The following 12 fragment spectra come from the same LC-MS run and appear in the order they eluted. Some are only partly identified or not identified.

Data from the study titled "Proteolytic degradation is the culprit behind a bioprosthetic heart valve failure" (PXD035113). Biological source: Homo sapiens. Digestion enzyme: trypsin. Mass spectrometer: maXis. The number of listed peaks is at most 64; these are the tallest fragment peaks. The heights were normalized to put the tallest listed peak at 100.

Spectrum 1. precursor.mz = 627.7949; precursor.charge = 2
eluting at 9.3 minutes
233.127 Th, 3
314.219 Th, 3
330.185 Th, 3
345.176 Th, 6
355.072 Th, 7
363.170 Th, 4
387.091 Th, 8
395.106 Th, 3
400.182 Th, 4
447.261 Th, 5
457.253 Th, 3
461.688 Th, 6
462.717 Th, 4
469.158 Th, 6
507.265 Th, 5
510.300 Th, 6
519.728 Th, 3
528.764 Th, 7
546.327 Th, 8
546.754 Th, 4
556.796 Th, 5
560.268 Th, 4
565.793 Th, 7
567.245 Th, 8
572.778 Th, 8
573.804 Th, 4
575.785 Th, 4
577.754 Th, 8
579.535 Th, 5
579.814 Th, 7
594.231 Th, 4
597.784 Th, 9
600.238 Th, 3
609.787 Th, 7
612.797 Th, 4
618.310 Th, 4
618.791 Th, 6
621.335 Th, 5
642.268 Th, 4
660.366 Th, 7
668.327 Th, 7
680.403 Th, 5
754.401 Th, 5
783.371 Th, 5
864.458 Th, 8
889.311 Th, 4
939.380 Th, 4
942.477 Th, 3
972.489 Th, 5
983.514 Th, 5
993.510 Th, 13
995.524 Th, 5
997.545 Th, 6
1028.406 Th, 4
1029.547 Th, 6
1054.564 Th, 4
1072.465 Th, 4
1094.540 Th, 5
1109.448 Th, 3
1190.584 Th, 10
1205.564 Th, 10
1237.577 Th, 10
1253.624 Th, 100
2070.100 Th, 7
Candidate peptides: {"C[+57.0215]TEGFNVDK[+57.0215]K": 0.35}
Identified fragments: y2-18 = 314.219 | y3 = 447.261 | y4 = 546.327 | parent-18^2+ = 618.791 | y5 = 660.366 | y7 = 864.458 | y8 = 993.510 | y9 = 1094.540

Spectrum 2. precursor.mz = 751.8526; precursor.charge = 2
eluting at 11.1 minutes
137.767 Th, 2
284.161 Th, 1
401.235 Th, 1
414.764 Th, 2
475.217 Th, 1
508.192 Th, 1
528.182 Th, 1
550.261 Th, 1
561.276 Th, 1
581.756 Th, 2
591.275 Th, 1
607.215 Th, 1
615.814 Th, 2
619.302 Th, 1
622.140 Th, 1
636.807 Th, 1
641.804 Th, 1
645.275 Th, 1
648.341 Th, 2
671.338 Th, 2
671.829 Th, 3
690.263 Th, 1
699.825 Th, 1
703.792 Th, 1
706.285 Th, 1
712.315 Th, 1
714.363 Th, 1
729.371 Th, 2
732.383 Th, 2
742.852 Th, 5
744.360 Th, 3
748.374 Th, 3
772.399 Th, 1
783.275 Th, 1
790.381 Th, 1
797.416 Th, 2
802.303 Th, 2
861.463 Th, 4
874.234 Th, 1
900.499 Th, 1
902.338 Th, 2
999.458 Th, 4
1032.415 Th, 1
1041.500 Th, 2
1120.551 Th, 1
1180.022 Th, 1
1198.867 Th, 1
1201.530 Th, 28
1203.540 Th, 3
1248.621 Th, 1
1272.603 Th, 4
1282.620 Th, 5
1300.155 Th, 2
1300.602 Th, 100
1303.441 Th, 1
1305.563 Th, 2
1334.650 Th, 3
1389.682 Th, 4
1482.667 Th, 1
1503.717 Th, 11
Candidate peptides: no reliable match

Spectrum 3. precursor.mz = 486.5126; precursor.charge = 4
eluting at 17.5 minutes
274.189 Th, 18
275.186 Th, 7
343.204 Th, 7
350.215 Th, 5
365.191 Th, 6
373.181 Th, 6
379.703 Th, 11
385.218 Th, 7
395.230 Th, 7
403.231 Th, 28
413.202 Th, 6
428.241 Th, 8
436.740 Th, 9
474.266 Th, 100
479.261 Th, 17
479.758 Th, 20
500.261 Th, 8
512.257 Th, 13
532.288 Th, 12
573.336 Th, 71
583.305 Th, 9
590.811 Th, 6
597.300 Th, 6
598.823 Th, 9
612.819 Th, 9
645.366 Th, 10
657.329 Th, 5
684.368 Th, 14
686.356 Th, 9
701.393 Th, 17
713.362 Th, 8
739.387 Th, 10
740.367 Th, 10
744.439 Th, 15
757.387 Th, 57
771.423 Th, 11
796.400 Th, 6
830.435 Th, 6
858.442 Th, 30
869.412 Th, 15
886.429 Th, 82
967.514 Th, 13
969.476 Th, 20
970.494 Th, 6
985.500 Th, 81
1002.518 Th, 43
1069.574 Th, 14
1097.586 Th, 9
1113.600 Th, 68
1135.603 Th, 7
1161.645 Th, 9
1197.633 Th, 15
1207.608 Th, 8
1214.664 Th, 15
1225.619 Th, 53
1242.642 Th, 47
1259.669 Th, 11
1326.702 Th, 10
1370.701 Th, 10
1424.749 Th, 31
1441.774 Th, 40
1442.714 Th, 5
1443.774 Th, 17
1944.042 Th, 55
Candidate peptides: none found

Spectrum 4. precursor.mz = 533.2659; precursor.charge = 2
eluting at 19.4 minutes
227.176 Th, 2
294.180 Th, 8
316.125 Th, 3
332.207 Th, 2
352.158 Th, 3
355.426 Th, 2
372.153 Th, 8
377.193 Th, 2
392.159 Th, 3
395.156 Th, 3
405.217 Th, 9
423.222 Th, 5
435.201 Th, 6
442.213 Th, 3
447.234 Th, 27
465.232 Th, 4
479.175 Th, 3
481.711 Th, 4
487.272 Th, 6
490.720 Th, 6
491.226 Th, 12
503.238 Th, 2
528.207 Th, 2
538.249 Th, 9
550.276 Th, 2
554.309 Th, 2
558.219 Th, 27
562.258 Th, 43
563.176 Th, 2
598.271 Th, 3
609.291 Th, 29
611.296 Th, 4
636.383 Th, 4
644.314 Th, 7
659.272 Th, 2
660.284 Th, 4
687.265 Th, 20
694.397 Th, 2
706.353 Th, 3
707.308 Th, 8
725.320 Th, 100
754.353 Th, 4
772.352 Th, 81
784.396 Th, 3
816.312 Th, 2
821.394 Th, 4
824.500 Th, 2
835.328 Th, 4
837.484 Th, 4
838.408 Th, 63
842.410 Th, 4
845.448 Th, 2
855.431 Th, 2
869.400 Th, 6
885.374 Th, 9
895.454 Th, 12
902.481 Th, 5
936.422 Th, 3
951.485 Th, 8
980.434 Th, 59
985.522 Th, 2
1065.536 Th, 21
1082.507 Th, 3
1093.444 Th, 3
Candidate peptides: {"LT[-18.0106]PYADEFK": 0.90}
Identified fragments: b3 = 294.180 | y3 = 423.222 | y7^2+ = 435.201 | internal YADE = 479.175 | y4 = 538.249 | y5 = 609.291 | b7 = 772.352 | y7 = 869.400

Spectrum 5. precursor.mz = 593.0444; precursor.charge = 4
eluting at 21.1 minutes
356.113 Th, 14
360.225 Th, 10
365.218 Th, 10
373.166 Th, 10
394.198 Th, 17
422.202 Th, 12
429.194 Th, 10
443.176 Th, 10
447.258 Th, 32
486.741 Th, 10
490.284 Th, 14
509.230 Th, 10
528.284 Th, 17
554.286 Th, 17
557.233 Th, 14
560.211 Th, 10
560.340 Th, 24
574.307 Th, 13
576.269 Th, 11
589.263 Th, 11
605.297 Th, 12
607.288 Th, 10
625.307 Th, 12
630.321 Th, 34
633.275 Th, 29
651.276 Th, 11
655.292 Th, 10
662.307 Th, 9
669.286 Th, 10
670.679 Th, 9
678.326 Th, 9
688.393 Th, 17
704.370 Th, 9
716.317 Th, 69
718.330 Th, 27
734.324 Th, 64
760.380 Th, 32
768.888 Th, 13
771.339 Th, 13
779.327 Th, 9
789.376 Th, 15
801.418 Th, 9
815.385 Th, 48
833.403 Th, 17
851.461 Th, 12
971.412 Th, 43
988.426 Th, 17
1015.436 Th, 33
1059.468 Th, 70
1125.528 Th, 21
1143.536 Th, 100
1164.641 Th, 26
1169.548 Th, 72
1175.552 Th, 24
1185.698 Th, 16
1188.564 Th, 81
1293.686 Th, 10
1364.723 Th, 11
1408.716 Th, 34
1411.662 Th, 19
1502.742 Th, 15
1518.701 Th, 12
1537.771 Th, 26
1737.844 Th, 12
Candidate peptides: {"AHYGGFTVQN[+0.9840]EANKYQISVNK": 0.55, "AHYGGFTVQ[+0.9840]NEANKYQISVNK": 0.40}
These differ only in where the modification sits.
Identified fragments (first sequence): y3 = 360.225 | b4 = 429.194 | y4 = 447.258 | y8^2+ = 490.284 | y5 = 560.340 | y10-17^2+ = 574.307 | b6 = 633.275 | y6 = 688.393 | b7-18 = 716.317 | b7 = 734.324 | y13-17^2+ = 760.380 | y13^2+ = 768.888 | b8-18 = 815.385 | b8 = 833.403 | y7 = 851.461 | b10-17 = 1059.468 | y10 = 1164.641 | y11 = 1293.686 | y12 = 1408.716 | b14 = 1518.701

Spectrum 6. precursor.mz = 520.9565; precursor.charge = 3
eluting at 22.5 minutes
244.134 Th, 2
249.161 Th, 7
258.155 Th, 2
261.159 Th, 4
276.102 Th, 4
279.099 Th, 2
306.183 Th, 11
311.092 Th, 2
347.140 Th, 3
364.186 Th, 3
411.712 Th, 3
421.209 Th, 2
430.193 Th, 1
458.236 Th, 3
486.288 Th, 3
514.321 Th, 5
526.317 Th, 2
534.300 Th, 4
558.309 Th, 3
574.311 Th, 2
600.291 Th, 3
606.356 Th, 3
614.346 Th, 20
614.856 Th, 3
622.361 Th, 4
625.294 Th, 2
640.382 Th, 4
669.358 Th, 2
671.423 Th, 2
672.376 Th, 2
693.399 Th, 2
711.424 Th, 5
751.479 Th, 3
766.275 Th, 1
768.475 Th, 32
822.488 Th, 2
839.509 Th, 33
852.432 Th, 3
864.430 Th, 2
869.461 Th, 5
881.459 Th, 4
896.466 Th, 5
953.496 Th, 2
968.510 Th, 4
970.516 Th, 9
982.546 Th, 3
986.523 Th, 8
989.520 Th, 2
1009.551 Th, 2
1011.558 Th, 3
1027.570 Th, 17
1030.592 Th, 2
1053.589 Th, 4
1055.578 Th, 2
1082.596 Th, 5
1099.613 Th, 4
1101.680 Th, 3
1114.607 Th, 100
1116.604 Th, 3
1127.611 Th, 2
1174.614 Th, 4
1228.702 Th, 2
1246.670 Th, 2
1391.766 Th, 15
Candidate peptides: {"[+57.0215]-IYISGMAPRPSLAK": 0.35}
Identified fragments: y5-18^2+ = 249.161 | internal SGM = 276.102 | a2 = 306.183 | internal SGMA = 347.140 | internal YIS = 364.186 | internal YISG = 421.209 | b4 = 534.300 | y12^2+ = 614.346 | y6 = 671.423 | y7 = 768.475 | y8-17 = 822.488 | y8 = 839.509 | y10-18 = 1009.551 | y10 = 1027.570 | y11 = 1114.607

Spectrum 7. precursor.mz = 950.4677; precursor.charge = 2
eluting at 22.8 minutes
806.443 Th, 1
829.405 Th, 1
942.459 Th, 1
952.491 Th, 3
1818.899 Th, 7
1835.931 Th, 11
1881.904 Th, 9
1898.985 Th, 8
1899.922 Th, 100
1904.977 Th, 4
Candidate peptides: {"EIM[+15.9949]ENYNIALRW[+31.9898]TAK": 0.35}
Identified fragments: y6 = 806.443 | y13^2+ = 829.405 | parent = 1899.922

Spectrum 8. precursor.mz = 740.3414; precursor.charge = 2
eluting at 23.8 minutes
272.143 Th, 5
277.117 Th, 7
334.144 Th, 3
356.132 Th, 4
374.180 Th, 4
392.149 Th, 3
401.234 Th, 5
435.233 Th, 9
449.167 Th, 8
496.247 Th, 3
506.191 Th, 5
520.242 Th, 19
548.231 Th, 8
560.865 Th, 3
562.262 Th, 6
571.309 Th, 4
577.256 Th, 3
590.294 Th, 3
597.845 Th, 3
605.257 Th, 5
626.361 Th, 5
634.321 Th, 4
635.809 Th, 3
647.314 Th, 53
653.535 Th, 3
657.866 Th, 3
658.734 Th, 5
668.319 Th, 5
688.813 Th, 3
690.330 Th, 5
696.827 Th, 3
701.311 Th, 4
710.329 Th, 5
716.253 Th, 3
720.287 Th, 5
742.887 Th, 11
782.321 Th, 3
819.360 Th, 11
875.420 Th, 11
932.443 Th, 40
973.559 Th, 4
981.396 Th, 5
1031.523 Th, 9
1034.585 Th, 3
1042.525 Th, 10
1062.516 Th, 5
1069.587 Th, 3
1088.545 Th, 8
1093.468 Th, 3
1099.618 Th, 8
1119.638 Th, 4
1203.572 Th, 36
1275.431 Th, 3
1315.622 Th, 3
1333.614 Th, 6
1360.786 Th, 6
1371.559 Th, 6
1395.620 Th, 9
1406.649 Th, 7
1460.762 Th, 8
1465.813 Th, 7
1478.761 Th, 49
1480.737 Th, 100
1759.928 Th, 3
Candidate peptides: {"FEDGVLD[+57.0215]PDYPR": 0.75}
Identified fragments: b2 = 277.117 | b3 = 392.149 | y3 = 435.233 | b4 = 449.167 | a5 = 520.242 | b5 = 548.231 | y5 = 647.314 | y6 = 819.360 | y7 = 932.443 | y8 = 1031.523 | y9 = 1088.545 | y10 = 1203.572

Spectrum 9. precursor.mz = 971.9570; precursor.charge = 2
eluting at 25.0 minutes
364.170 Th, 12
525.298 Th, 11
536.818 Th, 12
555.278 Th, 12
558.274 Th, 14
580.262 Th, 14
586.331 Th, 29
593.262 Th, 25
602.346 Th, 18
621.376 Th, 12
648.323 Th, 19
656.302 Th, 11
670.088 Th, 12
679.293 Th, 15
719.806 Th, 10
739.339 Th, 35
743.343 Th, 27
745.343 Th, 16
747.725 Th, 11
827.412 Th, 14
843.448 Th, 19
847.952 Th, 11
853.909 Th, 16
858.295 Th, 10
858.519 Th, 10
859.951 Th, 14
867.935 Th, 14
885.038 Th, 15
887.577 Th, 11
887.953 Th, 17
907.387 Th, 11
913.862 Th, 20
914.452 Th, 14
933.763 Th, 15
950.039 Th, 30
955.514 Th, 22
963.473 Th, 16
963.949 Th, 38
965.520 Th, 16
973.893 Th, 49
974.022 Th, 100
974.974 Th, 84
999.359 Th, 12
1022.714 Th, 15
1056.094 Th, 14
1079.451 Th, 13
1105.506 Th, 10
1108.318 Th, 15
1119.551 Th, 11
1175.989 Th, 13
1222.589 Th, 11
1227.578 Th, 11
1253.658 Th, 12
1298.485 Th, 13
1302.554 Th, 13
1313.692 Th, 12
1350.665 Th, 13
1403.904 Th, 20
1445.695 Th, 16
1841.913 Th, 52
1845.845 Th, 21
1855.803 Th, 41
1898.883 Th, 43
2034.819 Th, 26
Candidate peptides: no peptide assigned

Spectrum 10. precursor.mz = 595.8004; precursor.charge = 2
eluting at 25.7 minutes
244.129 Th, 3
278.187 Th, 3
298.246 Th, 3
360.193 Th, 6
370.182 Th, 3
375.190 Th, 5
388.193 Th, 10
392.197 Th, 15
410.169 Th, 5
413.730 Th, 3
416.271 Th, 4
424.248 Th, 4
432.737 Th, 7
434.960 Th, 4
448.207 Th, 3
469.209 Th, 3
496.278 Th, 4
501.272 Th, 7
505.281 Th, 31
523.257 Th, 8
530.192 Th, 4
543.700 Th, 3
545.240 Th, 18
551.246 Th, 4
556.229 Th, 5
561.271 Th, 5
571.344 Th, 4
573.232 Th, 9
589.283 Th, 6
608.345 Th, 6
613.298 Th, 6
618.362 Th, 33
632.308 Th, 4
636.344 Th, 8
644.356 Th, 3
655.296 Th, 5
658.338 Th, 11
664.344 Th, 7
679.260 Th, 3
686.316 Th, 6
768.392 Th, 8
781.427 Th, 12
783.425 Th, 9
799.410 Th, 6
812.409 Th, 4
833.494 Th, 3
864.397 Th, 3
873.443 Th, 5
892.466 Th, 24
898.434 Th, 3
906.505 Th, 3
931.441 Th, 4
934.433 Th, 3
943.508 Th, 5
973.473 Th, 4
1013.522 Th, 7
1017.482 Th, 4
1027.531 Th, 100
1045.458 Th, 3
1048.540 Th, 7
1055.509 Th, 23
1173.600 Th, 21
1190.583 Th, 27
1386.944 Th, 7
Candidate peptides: {"YYT[-18.0106]YLIMNK": 0.90}
Identified fragments: y2-17 = 244.129 | internal T[-18.0106]YL = 360.193 | y3 = 392.197 | b3 = 410.169 | y7^2+ = 432.737 | y4 = 505.281 | internal YT[-18.0106]YL = 523.257 | a4 = 545.240 | b4 = 573.232 | y5 = 618.362 | b5 = 686.316 | y6 = 781.427 | b6 = 799.410 | y8 = 1027.531

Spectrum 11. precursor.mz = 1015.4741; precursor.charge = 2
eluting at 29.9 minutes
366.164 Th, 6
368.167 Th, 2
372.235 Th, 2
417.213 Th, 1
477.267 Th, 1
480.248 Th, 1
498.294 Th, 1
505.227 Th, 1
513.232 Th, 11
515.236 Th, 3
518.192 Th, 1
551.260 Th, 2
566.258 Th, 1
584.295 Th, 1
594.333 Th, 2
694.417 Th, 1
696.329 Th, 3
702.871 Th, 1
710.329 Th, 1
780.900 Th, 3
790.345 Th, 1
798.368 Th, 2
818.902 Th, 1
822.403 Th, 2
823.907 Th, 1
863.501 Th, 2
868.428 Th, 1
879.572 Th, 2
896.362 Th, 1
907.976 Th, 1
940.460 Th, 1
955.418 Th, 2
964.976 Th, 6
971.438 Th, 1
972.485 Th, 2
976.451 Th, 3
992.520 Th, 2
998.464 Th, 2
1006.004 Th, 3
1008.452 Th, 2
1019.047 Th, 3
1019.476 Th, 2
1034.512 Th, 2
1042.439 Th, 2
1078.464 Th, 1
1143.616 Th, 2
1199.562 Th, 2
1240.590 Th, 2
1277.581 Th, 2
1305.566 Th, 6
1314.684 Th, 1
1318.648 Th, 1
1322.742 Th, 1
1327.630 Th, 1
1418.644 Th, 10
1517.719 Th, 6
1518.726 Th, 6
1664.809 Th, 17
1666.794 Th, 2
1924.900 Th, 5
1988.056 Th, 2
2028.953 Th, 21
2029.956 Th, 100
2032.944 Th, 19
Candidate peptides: {"AYISMHSYSQHIVFPYS": 0.99}
Identified fragments: y3 = 366.164 | b4-18 = 417.213 | y4 = 513.232 | b5 = 566.258 | b7 = 790.345 | y13^2+ = 798.368 | y16-17^2+ = 971.438 | y8-18 = 972.485 | y10 = 1240.590 | b11 = 1305.566 | y11 = 1327.630 | b12 = 1418.644 | b13 = 1517.719 | b13 iso1 = 1518.726 | b16 = 1924.900

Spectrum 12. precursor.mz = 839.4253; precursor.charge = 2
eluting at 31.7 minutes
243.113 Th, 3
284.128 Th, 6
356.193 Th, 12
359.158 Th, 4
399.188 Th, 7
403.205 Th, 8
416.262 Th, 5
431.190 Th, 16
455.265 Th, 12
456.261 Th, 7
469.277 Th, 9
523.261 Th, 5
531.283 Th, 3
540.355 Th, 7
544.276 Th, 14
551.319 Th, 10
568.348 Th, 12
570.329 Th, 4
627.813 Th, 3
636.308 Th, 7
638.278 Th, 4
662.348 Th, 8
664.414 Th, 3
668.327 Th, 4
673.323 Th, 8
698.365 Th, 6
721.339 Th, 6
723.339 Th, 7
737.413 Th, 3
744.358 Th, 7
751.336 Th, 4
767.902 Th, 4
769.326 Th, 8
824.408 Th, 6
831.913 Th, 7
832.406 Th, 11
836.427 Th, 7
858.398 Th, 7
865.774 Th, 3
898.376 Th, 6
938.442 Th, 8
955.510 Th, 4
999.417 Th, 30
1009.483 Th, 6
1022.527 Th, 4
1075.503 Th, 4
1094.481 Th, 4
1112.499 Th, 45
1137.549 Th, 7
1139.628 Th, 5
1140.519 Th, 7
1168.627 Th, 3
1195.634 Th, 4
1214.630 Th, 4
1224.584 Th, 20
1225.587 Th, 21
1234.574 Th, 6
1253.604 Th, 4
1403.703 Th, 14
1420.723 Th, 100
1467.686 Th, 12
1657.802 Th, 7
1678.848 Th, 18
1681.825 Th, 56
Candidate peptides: {"[+57.0215]-SLPVSDSVLSGFEQR": 0.70}
Identified fragments: internal PVSD = 399.188 | y5 = 636.308 | y6 = 723.339 | b8-18 = 824.408 | y7 = 836.427 | b9 = 955.510 | y9 = 1022.527 | y10 = 1137.549 | y11 = 1224.584 | y11 iso1 = 1225.587 | y13 = 1420.723